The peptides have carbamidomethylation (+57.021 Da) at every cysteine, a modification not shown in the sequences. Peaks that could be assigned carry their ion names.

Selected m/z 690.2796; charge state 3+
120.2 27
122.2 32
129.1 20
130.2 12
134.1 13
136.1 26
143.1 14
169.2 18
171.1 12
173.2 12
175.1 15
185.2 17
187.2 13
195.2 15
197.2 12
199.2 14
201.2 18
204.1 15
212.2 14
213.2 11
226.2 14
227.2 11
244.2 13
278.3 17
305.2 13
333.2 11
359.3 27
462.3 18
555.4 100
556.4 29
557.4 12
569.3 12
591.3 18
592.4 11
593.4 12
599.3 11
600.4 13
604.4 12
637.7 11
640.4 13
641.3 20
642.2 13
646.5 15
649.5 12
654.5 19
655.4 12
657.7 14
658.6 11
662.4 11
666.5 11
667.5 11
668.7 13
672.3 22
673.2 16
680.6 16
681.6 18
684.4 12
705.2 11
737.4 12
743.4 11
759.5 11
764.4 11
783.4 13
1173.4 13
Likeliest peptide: no peptide assigned
Precursor neutral mass: 2067.817 Da

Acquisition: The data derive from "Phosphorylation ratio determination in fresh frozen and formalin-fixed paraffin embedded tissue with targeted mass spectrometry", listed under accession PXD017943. Organism: Homo sapiens. Sample conditions: material: formalin-fixed paraffin-embedded brain tissue; clinical group: normal brain. Instrument for these spectra: Orbitrap Fusion Lumos. MS2 resolution: low (0.5 m/z tolerance).